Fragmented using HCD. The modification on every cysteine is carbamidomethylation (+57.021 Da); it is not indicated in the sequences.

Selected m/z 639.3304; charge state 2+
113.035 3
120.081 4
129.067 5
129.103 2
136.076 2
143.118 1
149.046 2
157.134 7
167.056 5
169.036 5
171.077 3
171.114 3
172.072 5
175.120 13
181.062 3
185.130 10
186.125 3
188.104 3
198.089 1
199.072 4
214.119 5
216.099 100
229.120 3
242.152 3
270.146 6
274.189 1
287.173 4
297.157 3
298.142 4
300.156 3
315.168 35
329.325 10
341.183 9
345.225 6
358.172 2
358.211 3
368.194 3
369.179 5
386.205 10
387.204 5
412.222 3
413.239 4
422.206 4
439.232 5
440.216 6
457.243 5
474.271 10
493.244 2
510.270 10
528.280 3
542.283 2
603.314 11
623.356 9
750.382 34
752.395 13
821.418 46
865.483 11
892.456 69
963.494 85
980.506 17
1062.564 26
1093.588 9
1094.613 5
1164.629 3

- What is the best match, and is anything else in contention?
  TNVAAAFEEAVR
Estimated confidence: almost certain
Next best: none close

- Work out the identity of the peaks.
  b2 = 216.099; y9 = 963.494; y8 = 892.456; y7 = 821.418; b3 = 315.168; y6 = 750.382; y10 = 1062.564; y1 = 175.120; y5 = 603.314; y4 = 474.271; b6-18 = 510.270; b4 = 386.205; y3 = 345.225; b5-17 = 440.216; b5-18 = 439.232; internal-NV = 214.119; b5 = 457.243; b4-17 = 369.179; b2-17 = 199.072; b3-17 = 298.142; a3 = 287.173; imm(F) = 120.081; b3-18 = 297.157; internal-EAV = 300.156; b4-18 = 368.194; b6 = 528.280; internal-VA = 171.114; internal-VAA = 242.152; a4 = 358.211; a2 = 188.104; internal-NV-28 = 186.125; y2 = 274.189; internal-VA-28 = 143.118; b2-18 = 198.089

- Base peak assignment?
  m/z 216.099, ion b2, the first 2 residues (TN), charge 1+.

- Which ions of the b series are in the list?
  b2, b3, b4, b5 and b6.

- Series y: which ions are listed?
  y1, y2, y3, y4, y5, y6, y7, y8, y9 and y10.

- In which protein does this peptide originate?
  Ras-related protein Rab-9A (RAB9A, P51151), residues 159 to 170.